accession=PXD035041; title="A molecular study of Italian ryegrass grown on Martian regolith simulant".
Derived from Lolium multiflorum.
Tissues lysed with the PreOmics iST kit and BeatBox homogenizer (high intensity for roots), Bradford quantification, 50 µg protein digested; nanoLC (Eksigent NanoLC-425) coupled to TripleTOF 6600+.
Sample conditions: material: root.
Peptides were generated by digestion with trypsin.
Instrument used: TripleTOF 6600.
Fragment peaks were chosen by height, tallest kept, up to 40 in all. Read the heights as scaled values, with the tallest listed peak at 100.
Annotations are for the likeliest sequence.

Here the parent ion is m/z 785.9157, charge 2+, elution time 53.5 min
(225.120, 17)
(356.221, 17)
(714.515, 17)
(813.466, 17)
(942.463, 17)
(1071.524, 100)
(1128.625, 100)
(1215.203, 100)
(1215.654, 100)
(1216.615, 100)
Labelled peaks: 813.466 is y6; 1071.524 is y8; 1215.654 is y10; 356.221 is b3; 225.120 is b2-H2O
Best candidate: [Acetyl]-SLISGEEFQHILR - 90%
Elemental formula: C70H111N19O22
Calculated mass: 1569.8151 Da
Matched intensity: 43%
Cleavages seen: 3 of 12
Measured neutral mass: 1569.817 Da
Residues the ladder does not order: S1-I3, S4-G5, F8-R13